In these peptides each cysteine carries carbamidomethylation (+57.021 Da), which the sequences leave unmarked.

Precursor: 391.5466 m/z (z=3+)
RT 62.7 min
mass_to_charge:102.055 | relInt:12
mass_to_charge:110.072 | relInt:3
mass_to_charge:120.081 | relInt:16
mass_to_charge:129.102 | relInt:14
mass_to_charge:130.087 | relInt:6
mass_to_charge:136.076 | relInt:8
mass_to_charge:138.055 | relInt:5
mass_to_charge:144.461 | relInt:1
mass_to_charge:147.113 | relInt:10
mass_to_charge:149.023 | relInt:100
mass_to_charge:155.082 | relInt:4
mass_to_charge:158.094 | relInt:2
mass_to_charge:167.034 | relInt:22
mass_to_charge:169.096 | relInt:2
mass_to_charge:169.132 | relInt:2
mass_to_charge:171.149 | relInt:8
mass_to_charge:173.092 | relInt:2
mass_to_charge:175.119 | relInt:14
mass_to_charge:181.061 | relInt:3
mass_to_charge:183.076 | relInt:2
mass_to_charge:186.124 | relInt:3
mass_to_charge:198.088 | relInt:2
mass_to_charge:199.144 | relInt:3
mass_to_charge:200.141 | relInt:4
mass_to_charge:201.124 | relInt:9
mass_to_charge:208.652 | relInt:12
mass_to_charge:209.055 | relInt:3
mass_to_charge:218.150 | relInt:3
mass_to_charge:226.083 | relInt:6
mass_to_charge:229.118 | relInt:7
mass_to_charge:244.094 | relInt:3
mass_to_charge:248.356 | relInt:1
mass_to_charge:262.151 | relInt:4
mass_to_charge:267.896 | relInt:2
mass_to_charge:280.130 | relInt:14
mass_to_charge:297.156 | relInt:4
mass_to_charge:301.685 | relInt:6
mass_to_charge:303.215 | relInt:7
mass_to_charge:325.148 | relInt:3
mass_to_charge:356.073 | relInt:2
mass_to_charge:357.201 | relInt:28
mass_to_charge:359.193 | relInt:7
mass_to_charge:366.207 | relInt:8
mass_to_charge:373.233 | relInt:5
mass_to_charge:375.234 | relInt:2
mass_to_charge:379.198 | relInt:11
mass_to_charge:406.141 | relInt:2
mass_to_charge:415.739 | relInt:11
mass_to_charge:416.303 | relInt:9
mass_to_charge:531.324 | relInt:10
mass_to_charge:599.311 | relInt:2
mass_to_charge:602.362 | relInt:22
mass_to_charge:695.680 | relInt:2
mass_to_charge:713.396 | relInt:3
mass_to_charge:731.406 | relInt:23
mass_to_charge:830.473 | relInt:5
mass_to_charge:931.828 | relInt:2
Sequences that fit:
  ENVVEADLKR (confident)
Calculated mass: 1171.6197 Da
Mass error: -1.5 ppm
Share of listed intensity explained: 38%
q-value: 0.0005
From protein: Cytochrome b-c1 complex subunit 2, mitochondrial (QCR2, P07257)
Peptide ends: one end was not made by the enzyme
Order not fixed by the main ion series: E1-N2
Interpreted peaks: [(175.119, "y1"), (303.215, "y2"), (416.303, "y3"), (208.652, "y3++"), (531.324, "y4"), (602.362, "y5"), (301.685, "y5++"), (731.406, "y6"), (366.207, "y6++"), (830.473, "y7"), (415.739, "y7++"), (244.094, "b2"), (158.094, "y1-NH3"), (200.141, "y3-NH3++"), (713.396, "y6-H2O"), (357.201, "y6-H2O++"), (226.083, "b2-H2O"), (325.148, "b3-H2O"), (102.055, "a1")]

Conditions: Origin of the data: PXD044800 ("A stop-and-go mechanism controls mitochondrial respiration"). Sample organism: Saccharomyces cerevisiae. Sample details: material: mitochondria. Cleaved with trypsin. Instrument = Orbitrap Exploris 480.